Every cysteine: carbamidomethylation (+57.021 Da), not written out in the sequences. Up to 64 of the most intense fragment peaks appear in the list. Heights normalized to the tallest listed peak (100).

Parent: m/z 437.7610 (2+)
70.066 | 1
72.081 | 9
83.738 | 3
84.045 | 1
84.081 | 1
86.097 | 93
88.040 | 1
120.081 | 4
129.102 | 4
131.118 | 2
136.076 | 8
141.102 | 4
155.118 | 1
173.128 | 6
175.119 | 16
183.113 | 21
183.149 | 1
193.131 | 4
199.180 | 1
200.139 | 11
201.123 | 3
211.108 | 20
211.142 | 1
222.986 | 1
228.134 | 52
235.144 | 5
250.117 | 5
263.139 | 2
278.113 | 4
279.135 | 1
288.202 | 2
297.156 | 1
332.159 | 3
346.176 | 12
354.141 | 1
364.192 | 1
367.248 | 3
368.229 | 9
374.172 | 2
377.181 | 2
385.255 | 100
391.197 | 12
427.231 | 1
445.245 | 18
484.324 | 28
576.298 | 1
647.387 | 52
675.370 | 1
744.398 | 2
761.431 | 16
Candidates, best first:
  LNYVPIR [near certain, 99%]
Modified residues: none; Theoretical neutral mass: 873.5072 Da; Backbone bonds with an ion: 6 of 6; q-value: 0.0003; Stretches of unproven order: none
Annotation: y3 (385.26), imm. L/I (86.10), y5 (647.39), b2 (228.13), y4 (484.32), b2-NH3 (211.11), y1 (175.12), y6 (761.43), b3 (391.20), a2 (200.14), imm. V (72.08), y3-NH3 (368.23), imm. Y (136.08), int(YV-CO) (235.14), int(NY-CO) (250.12), int(NY) (278.11), y3-H2O (367.25), y2 (288.20), int(NYV) (377.18), y6-NH3 (744.40), b3-NH3 (374.17), int(YV) (263.14), imm. P (70.07), int(PI-CO) (183.15), int(PI) (211.14)

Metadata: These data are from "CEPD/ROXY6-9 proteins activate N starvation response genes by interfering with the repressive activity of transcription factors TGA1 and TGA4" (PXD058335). Species of origin: Arabidopsis thaliana. Sample conditions: strain: Col-0; material: root; treatment: biotin 150 µM, 1 h; extract: streptavidin pull-down of biotinylated proteins. Proteins were cut into peptides with trypsin. The experiment used Q Exactive HF as its mass spectrometer. These are deconvoluted peaks, so an ion of higher charge, the precursor included, can appear at its 1+ m/z.